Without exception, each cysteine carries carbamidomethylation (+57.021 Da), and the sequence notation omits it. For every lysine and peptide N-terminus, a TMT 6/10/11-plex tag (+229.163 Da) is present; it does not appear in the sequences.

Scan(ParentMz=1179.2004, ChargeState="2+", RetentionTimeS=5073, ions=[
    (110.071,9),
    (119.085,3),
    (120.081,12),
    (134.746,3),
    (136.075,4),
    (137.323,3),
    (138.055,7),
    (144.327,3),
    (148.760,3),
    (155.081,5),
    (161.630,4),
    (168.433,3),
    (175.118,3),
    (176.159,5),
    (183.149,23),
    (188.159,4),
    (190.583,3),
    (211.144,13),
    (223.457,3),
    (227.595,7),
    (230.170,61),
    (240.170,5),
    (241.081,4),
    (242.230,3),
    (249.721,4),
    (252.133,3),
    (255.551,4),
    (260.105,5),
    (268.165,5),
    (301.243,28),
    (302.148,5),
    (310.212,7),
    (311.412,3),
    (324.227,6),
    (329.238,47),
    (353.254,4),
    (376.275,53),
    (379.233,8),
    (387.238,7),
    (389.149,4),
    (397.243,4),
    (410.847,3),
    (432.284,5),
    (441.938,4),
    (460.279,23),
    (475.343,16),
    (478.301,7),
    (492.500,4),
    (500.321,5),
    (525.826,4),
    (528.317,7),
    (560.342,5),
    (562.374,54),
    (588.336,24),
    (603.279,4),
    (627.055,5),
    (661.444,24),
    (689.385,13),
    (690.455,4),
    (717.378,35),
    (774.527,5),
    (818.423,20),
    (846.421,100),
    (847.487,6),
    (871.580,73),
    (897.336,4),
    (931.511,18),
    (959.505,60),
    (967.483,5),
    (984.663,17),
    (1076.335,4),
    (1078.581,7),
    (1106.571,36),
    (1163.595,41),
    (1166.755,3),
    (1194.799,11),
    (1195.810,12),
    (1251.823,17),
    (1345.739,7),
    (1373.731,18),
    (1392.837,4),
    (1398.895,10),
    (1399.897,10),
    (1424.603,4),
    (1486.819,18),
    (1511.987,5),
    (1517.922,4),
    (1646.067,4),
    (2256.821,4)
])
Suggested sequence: VMQEEIFGPILPIVSVK
Certainty: confident
Modifications: only the fixed ones; Calculated monoisotopic mass: 2356.3846 Da; Precursor error: +0.7 ppm; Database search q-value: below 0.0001
Assigned peaks: 376.28 y1, 475.34 y2, 562.37 y3, 661.44 y4, 774.53 y5, 871.58 y6, 984.66 y7, 1194.80 y9, 1251.82 y10, 1398.90 y11, 329.24 b1, 460.28 b2, 588.34 b3, 717.38 b4, 846.42 b5, 959.51 b6, 1106.57 b7, 1163.60 b8, 1373.73 b10, 1486.82 b11, 301.24 a1, 432.28 a2, 560.34 a3, 689.39 a4, 818.42 a5, 931.51 a6, 1078.58 a7, 1345.74 a10, 155.08 int GP, 183.15 int PI-CO, 211.14 int PI, 260.11 int MQ, 268.17 int GPI, 302.15 int FGP, 310.21 int PIV, 324.23 int PIL, 389.15 int MQE, 397.24 int PIVS, 120.08 imm F, 230.17 cleaved tag, 1195.81 y9 iso1, 1399.90 y11 iso1

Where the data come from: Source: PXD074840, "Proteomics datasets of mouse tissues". Sample origin: Mus musculus. Recorded for this sample: strain: C57BL/6N; sex: male and female mixed in TMT set. Cleavage enzyme: trypsin. How were the spectra acquired? On Orbitrap Exploris 240, using HCD.